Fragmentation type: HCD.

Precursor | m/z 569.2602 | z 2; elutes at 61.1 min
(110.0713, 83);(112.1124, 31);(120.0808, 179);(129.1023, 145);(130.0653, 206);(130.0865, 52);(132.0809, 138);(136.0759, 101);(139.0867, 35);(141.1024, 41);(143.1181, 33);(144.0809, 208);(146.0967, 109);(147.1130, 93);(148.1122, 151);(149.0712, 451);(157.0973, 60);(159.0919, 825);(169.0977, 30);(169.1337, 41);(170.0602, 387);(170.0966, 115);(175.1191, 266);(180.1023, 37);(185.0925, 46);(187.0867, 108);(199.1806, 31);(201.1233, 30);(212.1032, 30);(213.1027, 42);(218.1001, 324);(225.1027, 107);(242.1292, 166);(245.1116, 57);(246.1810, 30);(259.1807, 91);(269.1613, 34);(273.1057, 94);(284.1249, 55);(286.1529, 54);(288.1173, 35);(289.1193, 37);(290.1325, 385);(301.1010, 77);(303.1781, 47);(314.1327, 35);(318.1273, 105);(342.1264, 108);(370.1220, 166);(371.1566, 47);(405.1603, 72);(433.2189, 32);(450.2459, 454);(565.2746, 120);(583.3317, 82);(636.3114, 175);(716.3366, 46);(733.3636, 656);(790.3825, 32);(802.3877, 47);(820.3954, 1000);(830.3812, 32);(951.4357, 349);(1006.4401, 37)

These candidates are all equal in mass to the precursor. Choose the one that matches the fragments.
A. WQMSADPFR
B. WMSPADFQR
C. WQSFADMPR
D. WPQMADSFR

The answer is B.

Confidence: 99%
Fragment assignments:
175.1191: y1
303.1781: y2
450.2459: y3
565.2746: y4
636.3114: y5
733.3636: y6
820.3954: y7
951.4357: y8
318.1273: b2
405.1603: b3
286.1529: y2-17
433.2189: y3-17
716.3366: y6-17
802.3877: y7-18
290.1325: a2
141.1024: int(PA-28)
157.0973: int(SP-28)
169.0977: int(PA)
185.0925: int(SP)
284.1249: int(PAD)
371.1566: int(SPAD)
120.0808: imm. F
159.0919: imm. W